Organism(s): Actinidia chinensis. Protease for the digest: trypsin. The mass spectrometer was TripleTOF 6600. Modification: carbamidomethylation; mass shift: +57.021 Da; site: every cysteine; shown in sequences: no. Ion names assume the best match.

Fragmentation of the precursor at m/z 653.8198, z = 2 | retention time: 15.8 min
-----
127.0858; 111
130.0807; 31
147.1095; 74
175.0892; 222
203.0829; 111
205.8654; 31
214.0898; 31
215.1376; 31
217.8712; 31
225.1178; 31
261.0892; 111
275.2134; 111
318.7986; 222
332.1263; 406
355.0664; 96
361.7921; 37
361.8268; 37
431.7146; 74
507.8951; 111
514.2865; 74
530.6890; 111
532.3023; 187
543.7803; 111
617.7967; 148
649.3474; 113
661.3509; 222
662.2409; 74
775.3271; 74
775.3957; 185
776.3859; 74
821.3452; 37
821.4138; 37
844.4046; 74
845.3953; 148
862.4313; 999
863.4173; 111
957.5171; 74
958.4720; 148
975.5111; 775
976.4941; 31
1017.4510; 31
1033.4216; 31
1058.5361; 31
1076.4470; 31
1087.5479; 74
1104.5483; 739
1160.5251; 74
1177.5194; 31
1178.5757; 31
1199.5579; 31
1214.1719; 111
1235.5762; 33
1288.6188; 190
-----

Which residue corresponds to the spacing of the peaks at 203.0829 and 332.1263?
Measured gap 129.0434 versus residue mass 129.0426: a match to glutamate (E).

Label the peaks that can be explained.
a2 (175.09), b2 (203.08), int. ME (261.09), b3 (332.13), y7²⁺ (431.71), y4 (532.30), y9-H2O²⁺ (543.78), y5 (661.35), b7 (775.33), y6 (775.40), y7-H2O (844.40), y7-NH3 (845.40), y7 (862.43), y8-H2O (957.52), y8-NH3 (958.47), y8 (975.51), y9 (1104.55), b10 (1160.53), y10 (1235.58)

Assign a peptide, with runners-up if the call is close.
* AMELSNEEQKK (very high)

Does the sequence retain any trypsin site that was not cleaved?
Missed cleavages: 1; C-terminal to K10.